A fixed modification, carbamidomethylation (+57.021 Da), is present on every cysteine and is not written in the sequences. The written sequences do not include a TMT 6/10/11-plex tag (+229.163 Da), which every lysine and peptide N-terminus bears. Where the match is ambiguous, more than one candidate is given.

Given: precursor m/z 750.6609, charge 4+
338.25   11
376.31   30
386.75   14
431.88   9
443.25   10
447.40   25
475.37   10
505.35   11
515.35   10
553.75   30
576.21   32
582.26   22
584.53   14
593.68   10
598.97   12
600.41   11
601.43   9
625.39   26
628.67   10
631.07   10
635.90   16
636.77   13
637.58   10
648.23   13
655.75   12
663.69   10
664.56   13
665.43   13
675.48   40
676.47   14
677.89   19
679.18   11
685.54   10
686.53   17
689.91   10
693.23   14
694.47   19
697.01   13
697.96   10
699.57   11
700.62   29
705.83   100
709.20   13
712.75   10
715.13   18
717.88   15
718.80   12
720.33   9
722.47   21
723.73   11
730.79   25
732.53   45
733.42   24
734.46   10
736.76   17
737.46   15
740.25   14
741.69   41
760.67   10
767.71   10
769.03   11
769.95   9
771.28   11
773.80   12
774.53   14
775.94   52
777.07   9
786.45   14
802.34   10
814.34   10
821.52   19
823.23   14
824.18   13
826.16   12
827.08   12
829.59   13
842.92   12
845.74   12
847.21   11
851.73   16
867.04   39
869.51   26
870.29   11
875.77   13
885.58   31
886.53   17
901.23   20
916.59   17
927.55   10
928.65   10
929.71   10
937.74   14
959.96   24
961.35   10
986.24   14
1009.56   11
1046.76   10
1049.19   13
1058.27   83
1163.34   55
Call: AQFVPLPVSVSVEFAVAATDCIAK with a sodium ion in place of a proton (+21.982 Da); the site is not settled
Chance of being right: 90%
Organism: Bos taurus
Neutral mass: 2998.614 Da
Peaks accounted for:
mz,ion
1058.27,y18++
1163.34,y20++
675.48,b4+
867.04,y14++
885.58,b6+
376.31,y1+
447.40,y2+
901.23,b15++
886.53,b6+ isotope
916.59,y15++
676.47,b4+ isotope
986.24,b17++
1009.56,y17++

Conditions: The sample was taken from Homo sapiens. Enzymatic digestion was performed using trypsin. Measured on Orbitrap Fusion Lumos (CID). MS2 resolution: low (0.5 m/z tolerance).